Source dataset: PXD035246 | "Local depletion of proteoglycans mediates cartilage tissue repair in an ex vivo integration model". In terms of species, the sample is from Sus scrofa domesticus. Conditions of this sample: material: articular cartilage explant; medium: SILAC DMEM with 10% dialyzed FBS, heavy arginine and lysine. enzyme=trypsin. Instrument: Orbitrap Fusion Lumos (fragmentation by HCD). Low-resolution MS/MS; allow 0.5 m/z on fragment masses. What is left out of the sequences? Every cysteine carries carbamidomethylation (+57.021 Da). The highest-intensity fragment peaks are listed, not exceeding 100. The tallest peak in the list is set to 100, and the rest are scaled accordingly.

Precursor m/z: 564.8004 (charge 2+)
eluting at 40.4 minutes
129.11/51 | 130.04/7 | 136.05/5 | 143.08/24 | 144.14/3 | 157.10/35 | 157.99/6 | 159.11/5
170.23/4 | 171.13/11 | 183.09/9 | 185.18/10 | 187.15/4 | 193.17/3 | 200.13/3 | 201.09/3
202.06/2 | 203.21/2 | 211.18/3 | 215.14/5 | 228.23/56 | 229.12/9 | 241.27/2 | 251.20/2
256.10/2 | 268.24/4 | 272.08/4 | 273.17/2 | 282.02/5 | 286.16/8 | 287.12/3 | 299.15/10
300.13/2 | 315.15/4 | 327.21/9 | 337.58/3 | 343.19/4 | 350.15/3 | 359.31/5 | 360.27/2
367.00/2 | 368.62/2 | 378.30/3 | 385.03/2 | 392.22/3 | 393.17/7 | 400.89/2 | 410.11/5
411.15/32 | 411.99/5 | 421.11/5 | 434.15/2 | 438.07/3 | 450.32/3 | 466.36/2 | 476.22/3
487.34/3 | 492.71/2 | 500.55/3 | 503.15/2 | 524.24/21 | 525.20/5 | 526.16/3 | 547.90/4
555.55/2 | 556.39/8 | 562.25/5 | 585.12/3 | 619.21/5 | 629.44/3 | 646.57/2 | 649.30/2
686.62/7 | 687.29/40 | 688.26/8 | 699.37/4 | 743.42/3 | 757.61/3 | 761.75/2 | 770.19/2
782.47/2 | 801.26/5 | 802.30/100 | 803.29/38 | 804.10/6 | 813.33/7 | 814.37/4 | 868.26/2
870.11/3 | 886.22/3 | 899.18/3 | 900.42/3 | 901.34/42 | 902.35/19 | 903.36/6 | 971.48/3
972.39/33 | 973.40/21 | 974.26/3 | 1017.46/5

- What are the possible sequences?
  GVAVDYLPER(+10.01)
ID confidence: 99%

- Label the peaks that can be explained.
  y1: 185.18
y3: 411.15
y4: 524.24
y5: 687.29
y6: 802.30
y7: 901.34
y8: 972.39
b2: 157.10
b3: 228.23
b4: 327.21
a2: 129.11
a3: 200.13
a4: 299.15
imm(Y): 136.05
y3 M+1: 411.99
y4 M+1: 525.20
y5 M+1: 688.26
y6 M+1: 803.29
y7 M+1: 902.35
y8 M+1: 973.40

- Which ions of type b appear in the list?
  b2, b3 and b4.

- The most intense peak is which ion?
  The identity of the m/z 802.30 peak is y6: the last 6 residues (DYLPER), charge 1+.

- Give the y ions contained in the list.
  y1, y3, y4, y5, y6, y7 and y8.

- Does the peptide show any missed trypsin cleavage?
  Missed cleavages: none.